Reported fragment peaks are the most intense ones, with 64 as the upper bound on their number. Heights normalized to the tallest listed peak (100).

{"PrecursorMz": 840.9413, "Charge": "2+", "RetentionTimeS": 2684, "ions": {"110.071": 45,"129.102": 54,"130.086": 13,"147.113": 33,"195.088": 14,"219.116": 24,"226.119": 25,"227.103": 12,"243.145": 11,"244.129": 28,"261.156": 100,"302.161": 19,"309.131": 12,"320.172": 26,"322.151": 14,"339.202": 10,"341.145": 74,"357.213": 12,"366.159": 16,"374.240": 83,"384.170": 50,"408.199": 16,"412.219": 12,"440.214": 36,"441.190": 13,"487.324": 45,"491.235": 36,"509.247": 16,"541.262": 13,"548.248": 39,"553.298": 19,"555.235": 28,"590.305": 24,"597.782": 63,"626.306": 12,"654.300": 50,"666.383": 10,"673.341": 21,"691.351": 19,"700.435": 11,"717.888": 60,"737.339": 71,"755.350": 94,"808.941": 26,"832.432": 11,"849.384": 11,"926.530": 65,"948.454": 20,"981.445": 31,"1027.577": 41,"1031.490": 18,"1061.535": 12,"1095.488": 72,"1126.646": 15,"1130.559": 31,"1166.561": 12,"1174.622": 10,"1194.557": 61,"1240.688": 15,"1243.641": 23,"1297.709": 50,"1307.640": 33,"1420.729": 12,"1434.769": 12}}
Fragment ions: 147.113 -> y(1), 261.156 -> y(2), 374.240 -> y(3), 487.324 -> y(4), 700.435 -> y(6), 926.530 -> y(8), 1027.577 -> y(9), 1126.646 -> y(10), 1240.688 -> y(11), 1297.709 -> y(12), 1434.769 -> y(13), 717.888 -> y(13)++, 384.170 -> b(3), 441.190 -> b(4), 555.235 -> b(5), 654.300 -> b(6), 755.350 -> b(7), 981.445 -> b(9), 1095.488 -> b(10), 548.248 -> b(10)++, 1194.557 -> b(11), 597.782 -> b(11)++, 1307.640 -> b(12), 1420.729 -> b(13), 129.102 -> y(1)-H2O, 130.086 -> y(1)-NH3, 243.145 -> y(2)-H2O, 244.129 -> y(2)-NH3, 357.213 -> y(3)-NH3, 320.172 -> b(3)-CH4SO, 366.159 -> b(3)-H2O, 491.235 -> b(5)-CH4SO, 590.305 -> b(6)-CH4SO, 691.351 -> b(7)-CH4SO, 737.339 -> b(7)-H2O, 1031.490 -> b(10)-CH4SO, 1130.559 -> b(11)-CH4SO, 1243.641 -> b(12)-CH4SO, 219.116 -> a(2), 626.306 -> a(6), 1166.561 -> a(11), 808.941 -> p-CH4SO++, 832.432 -> p-NH3++, 195.088 -> internal HG, 227.103 -> internal PE, 309.131 -> internal HGN, 341.145 -> internal PEN, 408.199 -> internal VHGN, 412.219 -> internal NVTP, 440.214 -> internal PENV, 553.298 -> internal PENVI, 666.383 -> internal PENVIL, 110.071 -> immonium H
Top candidate: M(+15.99)VHGNVTPENVILNK [0.98]
Modifications: oxidation on M1
Elemental formula: C72H121N21O23S
Precursor mass error: +0.9 ppm
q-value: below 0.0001
Protein match: SCY1-like protein 2 (Scyl2, Q8CFE4)
Species: Mus musculus
Order not fixed by the main ion series: M1-V2, P8-E9

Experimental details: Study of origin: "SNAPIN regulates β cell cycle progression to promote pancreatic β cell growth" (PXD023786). The origin of the sample is Mus musculus. Conditions of this sample: strain: Min6; material: pancreatic beta cell line cells; treatment: anti-Flag pull-down; extract: Flag immunoprecipitation eluate. Proteolytic enzyme: trypsin. Tandem mass spectra were obtained on Orbitrap Fusion Lumos by means of HCD fragmentation.